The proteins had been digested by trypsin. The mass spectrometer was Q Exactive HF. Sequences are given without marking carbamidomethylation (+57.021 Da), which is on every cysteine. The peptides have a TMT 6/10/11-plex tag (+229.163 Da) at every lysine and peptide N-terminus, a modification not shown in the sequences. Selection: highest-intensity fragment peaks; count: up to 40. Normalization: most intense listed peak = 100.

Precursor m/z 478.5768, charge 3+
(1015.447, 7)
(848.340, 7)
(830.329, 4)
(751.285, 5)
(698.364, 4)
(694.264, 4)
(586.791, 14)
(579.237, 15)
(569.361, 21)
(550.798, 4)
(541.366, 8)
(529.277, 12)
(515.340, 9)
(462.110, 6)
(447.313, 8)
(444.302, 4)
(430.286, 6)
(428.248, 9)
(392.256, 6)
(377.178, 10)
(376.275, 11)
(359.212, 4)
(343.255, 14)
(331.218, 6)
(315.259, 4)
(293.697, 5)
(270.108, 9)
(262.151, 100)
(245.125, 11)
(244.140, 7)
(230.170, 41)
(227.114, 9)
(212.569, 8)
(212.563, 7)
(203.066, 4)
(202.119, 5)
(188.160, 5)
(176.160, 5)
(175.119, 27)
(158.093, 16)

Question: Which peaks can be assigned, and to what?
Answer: y1 +R (175.119), y2 +S (262.151), y3 +D (377.178), y5 +SD (579.237), y6 +D (694.264), y7 +G (751.285), y8 +P (848.340), b1 +I (343.255), b2 +S (430.286), b3++ +R (293.697), b6++ +PGD (428.248), b8++ +SD (529.277), b9++ +D (586.791), y1-NH3 (158.093), y2-H2O (244.140), y2-NH3 (245.125), y8-H2O (830.329), b3-NH3 (569.361), a1 (315.259), int(DS) (203.066), int(PGD) (270.108), tag ion (230.170)

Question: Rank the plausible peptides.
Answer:
1. ISRPGDSDDSR: almost certain

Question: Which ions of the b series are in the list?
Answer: b1, b2, b3, b6, b8 and b9.

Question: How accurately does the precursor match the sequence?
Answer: Using the theoretical m/z of 478.5776, one obtains an error of -1.6 ppm.

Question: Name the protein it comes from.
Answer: Heterogeneous nuclear ribonucleoprotein L (Hnrnpl, Q8R081), residues 176 to 186.

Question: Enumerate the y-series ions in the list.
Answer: y1, y2, y3, y5, y6, y7 and y8.